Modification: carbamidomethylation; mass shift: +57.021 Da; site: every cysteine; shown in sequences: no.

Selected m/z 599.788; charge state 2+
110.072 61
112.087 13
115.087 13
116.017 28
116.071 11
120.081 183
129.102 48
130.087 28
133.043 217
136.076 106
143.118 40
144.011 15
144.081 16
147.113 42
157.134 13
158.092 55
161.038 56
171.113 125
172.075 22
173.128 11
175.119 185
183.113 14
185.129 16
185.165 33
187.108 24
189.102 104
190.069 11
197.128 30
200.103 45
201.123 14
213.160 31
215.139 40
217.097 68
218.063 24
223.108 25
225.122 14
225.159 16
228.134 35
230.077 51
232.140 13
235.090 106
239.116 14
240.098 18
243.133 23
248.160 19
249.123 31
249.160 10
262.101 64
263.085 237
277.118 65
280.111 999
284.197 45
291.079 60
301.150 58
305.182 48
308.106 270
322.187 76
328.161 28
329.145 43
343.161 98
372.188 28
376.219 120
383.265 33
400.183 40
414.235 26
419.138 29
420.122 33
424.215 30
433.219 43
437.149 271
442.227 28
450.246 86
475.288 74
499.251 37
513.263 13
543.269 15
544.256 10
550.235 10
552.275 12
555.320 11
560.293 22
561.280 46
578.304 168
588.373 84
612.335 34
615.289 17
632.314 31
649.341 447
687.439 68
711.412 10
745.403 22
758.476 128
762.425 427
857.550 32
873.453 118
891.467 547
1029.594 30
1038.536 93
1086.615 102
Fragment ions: 175.119 -> y1 | 322.187 -> y2 | 450.246 -> y3 | 578.304 -> y4 | 649.341 -> y5 | 762.425 -> y6 | 891.467 -> y7 | 1038.536 -> y8 | 308.106 -> b2 | 437.149 -> b3 | 550.235 -> b4 | 158.092 -> y1-NH3 | 433.219 -> y3-NH3 | 560.293 -> y4-H2O | 561.280 -> y4-NH3 | 632.314 -> y5-NH3 | 745.403 -> y6-NH3 | 873.453 -> y7-H2O | 419.138 -> b3-H2O | 133.043 -> a1 | 280.111 -> a2 | 157.134 -> internal LA-CO | 185.129 -> internal LA | 200.103 -> internal AQ | 215.139 -> internal EL-CO | 225.122 -> internal EL-H2O | 243.133 -> internal EL | 249.123 -> internal FE-CO | 277.118 -> internal FE | 328.161 -> internal AQQ | 442.227 -> internal ELAQ | 112.087 -> Imm-R-NH3 | 120.081 -> Imm-F
Assignment: CFELAQQFR
How sure: near certain
Modified residues: only the fixed ones | Chemical formula: C53H79N15O15S | Share of listed intensity explained: 61% | Cleavages seen: 8 of 8 | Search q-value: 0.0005 | Measured neutral mass: 1197.561 Da | Order not shown by the fragments: none

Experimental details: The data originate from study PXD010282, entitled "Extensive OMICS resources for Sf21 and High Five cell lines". Organisms in this study: Spodoptera frugiperda and Trichoplusia ni. Sample details: strain: Sf21; material: cells; extract: tryptic peptides, high pH reversed-phase prefractionated; method: MaxQuant Andromeda peak list, HCD FTMS. The enzyme used for digestion was trypsin. Processing: isotope clusters collapsed and converted to charge 1; other peaks left as measured.